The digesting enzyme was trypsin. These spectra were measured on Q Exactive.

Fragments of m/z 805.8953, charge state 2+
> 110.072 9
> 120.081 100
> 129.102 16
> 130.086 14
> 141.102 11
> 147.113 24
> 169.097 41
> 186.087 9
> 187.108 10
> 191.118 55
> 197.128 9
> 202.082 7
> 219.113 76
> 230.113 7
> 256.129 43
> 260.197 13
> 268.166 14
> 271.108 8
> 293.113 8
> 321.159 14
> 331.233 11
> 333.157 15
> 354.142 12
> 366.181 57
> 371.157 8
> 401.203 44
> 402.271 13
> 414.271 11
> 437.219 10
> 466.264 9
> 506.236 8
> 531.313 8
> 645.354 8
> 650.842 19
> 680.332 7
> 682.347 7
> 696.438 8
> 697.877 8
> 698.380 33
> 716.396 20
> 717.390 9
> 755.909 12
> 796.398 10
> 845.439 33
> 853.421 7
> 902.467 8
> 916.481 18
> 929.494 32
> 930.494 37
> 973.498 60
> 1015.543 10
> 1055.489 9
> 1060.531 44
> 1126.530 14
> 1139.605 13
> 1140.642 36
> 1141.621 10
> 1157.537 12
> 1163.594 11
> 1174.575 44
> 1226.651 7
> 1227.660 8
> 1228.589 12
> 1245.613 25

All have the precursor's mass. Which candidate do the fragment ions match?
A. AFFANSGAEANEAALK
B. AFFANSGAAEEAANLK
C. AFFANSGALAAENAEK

Which one? A, AFFANSGAEANEAALK.

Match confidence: 99%
Ions assigned: 120.081 = imm. F | 129.102 = y1-H2O | 130.086 = y1-NH3 | 147.113 = y1 | 186.087 = int. AN | 191.118 = a2 | 202.082 = int. NS | 219.113 = b2 | 260.197 = y2 | 331.233 = y3 | 333.157 = int. FAN | 366.181 = b3 | 402.271 = y4 | 437.219 = b4 | 531.313 = y5 | 645.354 = y6 | 698.380 = y7-H2O | 716.396 = y7 | 845.439 = y8 | 916.481 = y9 | 973.498 = y10 | 1060.531 = y11 | 1157.537 = y12-NH3 | 1174.575 = y12 | 1228.589 = y13-NH3 | 1245.613 = y13